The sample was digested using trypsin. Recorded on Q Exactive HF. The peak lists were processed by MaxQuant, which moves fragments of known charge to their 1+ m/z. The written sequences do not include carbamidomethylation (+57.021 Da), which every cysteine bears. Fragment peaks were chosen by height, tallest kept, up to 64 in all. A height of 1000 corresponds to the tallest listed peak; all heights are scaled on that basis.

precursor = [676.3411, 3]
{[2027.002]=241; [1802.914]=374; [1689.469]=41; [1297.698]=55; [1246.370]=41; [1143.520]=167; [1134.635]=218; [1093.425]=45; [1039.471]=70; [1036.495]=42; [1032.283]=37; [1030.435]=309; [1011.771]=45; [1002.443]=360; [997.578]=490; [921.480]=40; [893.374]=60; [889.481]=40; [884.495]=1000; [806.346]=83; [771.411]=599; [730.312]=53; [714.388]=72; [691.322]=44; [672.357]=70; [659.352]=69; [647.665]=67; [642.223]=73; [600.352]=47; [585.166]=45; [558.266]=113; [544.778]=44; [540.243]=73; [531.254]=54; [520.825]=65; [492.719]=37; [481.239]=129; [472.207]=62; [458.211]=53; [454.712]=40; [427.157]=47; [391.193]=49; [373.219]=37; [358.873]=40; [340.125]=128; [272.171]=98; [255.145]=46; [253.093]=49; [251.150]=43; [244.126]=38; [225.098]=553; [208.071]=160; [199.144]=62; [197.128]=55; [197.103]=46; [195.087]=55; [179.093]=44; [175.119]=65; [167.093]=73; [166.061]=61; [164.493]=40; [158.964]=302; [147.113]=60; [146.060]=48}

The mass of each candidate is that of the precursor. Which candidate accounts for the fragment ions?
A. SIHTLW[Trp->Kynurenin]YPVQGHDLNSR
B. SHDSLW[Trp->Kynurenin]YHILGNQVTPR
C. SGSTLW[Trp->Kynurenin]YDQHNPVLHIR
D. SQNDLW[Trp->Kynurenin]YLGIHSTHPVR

Best fit: B
Series b and y, matched ions: 1 for A, 19 for B, 1 for C and 1 for D.

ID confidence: probable, 90%
Annotated peaks:
- y1, 175.119
- a2, 197.103
- b2, 225.098
- int. HI, 251.150
- int. HD, 253.093
- y2-NH3, 255.145
- y2, 272.171
- b3, 340.125
- y3, 373.219
- b4, 427.157
- b5, 540.243
- y5, 600.352
- y6, 714.388
- b6, 730.312
- y7, 771.411
- y8, 884.495
- b7, 893.374
- y9, 997.578
- a8, 1002.443
- b8, 1030.435
- y10, 1134.635
- b9, 1143.520
- y11, 1297.698
- y15, 1802.914
- parent, 2027.002